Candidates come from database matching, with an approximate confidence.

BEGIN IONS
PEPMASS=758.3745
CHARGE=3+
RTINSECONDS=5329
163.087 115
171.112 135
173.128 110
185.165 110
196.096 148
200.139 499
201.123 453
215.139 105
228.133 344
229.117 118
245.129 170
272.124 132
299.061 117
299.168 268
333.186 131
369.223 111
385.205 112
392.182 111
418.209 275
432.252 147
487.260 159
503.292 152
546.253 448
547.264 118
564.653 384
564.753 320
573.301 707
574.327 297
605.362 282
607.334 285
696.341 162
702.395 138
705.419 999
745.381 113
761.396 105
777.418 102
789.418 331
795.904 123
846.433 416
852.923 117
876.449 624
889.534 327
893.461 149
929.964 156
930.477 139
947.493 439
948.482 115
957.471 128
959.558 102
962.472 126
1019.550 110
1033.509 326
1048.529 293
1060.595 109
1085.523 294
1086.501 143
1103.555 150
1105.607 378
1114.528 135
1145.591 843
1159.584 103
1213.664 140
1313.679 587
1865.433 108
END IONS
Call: N(+0.98)LWPFVSDPAPTASSQAAVSAR (confidence 0.75) / NLWPFVSDPAPTASSQAAVSAR at M+1 (confidence 0.15)
Deamidation and a 13C precursor both add about 1 Da.
From protein: Syntaxin-binding protein 2 (STXBP2, Q15833)
Protein positions: 494-515
Protein's organism: Homo sapiens
Neutral mass: 2272.102 Da
Peak assignments for the leading candidate: 1145.591 y12, 573.301 y12++, 876.449 y9, 1313.679 y14, 201.123 a2, 546.253 internal PFVSD, 947.493 y10, 789.418 y8, 574.327 y6, 1048.529 y11, 929.964 y19++, 503.292 y5, 432.252 y4, 702.395 y7, 333.186 y3, 229.117 b2

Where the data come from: Sampled organism(s): Homo sapiens. Conditions of this sample: strain: NB4; material: cells; medium: RPMI-1640; method: label-free nanoLC-MS/MS, Q Exactive, Top10 HCD. Proteins were proteolysed with trypsin. Frag. method: HCD.